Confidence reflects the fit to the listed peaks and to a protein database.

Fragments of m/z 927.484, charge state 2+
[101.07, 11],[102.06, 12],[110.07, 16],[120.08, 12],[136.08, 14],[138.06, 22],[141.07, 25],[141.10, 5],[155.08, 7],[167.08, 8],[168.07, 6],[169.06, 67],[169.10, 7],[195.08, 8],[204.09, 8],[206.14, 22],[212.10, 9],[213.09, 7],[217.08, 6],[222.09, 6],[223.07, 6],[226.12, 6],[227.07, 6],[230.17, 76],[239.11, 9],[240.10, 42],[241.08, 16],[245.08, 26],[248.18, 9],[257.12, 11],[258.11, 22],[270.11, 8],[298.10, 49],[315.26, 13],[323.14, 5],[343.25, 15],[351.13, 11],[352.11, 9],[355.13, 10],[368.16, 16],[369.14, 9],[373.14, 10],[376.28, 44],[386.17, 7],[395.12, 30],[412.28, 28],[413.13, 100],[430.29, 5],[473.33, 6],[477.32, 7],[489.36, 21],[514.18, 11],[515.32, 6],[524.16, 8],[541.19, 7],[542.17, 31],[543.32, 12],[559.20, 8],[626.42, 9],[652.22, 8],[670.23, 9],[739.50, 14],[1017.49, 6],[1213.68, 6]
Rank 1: [TMT6plex]-IS[Phospho]MPDFDLHLK[TMT6plex] [almost certain, 99%]
PTMs: a TMT 6/10/11-plex tag on the N-terminus, phosphorylation on S2 and a TMT 6/10/11-plex tag on K11
Elemental formula: C76[13C]8H135N16[15N]2O24PS
Theoretical neutral mass: 1852.9564 Da
Share of listed intensity explained: 26%
Taxon: Homo sapiens
Precursor neutral mass: 1852.953 Da
Order taken from the database: S2-M3, P4-D7
Peak labels: y(1) +K[TMT6plex] 376.28, y(2) +L 489.36, y(3) +H 626.42, y(4) +L 739.50, y(8) 1213.68, b(1) +[TMT6plex]-I 343.25, b(2)-98 412.28, b(3)-98 543.32, b(7)-98 1017.49, a(1) 315.26, Imm-H 110.07, Imm-F 120.08, whole tag 230.17

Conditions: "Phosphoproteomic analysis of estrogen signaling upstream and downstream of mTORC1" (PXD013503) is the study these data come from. The material is from Homo sapiens. Cells digested with trypsin, TMT-labelled, phosphopeptide-enriched and fractionated; LC-MS/MS on a Q Exactive. Conditions of this sample: strain: MCF-7; material: cells; mixed conditions: estrogen; estrogen plus rapamycin. The instrument used was Q Exactive.